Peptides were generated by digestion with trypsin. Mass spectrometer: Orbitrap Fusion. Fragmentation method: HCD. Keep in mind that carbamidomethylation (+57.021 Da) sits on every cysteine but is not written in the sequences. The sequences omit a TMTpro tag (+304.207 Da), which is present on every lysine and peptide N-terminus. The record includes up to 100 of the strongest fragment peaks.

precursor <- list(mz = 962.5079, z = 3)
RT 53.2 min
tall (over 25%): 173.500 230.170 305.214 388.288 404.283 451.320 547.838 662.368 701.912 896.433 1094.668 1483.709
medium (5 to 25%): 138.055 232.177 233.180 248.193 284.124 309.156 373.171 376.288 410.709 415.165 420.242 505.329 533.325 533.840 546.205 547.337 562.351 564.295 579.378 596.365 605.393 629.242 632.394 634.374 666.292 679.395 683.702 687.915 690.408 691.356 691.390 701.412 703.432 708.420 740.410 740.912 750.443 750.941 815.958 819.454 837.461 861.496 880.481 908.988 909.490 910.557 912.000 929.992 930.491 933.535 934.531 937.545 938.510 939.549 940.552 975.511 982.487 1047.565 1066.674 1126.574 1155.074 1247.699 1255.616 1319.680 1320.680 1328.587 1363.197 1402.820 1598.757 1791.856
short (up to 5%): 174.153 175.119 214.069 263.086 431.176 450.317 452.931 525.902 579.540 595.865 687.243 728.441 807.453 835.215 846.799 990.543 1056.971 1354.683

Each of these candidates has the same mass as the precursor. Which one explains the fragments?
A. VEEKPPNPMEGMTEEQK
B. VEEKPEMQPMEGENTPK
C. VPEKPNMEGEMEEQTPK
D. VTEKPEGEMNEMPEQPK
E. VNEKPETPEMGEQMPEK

It's A: VEEKPPNPMEGMTEEQK. Matched b and y ions: 22 for A, 9 for B, 2 for C, 7 for D and 3 for E.

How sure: 0.99
Labelled peaks:
305.214 → whole tag
309.156 → internal PPN
376.288 → a1+
404.283 → b1+
415.165 → internal PMEG
451.320 → y1+
505.329 → a2+
533.325 → b2+
546.205 → internal PMEGM
547.838 → b4++
562.351 → y2-NH3+
579.378 → y2+
596.365 → b5++
634.374 → a3+
662.368 → b3+
666.292 → internal PPNPME
690.408 → y3-H2O+
691.390 → y3-NH3+
701.912 → b7++
708.420 → y3+
750.443 → b8++
750.941 → b8++ iso1
807.453 → b9-NH3++
815.958 → b9++
819.454 → y4-H2O+
837.461 → y4+
880.481 → b10++
896.433 → y13++
908.988 → b11++
909.490 → b11++ iso1
938.510 → y5+
1066.674 → a4+
1094.668 → b4+
1126.574 → y7+
1255.616 → y8+
1402.820 → b7+
1483.709 → y10+
1791.856 → y13+